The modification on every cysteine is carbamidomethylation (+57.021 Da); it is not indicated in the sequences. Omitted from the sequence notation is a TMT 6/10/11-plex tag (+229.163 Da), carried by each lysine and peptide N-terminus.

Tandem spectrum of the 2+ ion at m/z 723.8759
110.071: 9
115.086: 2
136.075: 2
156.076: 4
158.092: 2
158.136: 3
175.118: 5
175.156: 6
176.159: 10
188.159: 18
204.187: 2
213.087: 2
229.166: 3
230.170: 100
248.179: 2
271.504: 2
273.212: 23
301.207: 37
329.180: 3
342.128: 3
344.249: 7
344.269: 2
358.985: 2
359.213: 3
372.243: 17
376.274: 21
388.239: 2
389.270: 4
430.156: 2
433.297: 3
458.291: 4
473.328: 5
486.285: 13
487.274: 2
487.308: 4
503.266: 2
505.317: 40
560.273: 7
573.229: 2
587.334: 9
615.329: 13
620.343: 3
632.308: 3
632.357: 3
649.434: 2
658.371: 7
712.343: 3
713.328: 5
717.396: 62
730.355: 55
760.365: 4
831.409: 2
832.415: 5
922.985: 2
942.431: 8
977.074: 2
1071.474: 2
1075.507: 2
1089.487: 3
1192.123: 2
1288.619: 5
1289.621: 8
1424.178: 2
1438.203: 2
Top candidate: AANEDPDEK [very high, 99%]
Monoisotopic mass: 1445.7404 Da
Precursor mass error: -2.2 ppm
Share of listed intensity explained: 74%
Bond coverage: 8 of 8
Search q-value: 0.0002
Protein's organism: Homo sapiens
Precursor neutral mass: 1445.737 Da
Order not fixed by the main ion series: none
Ion assignments:
213.087 → internal DP
230.170 → intact tag
273.212 → a1+
301.207 → b1+
342.128 → internal EDP
344.249 → a2+
372.243 → b2+
376.274 → y1+
430.156 → internal ANED
458.291 → a3+
486.285 → b3+
487.308 → y2-H2O+
505.317 → y2+
587.334 → a4+
615.329 → b4+
620.343 → y3+
712.343 → b5-H2O+
713.328 → b5-NH3+
717.396 → y4+
730.355 → b5+
832.415 → y5+
942.431 → b7+
1071.474 → b8+
1075.507 → y7+

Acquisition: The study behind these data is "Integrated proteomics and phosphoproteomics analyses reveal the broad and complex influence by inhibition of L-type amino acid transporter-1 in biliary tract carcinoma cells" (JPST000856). The sample was sourced from Homo sapiens. The sample: strain: KKU-213; material: biliary tract cancer cells; extract: whole proteome. Digestion was done with trypsin. MS instrument: Q Exactive.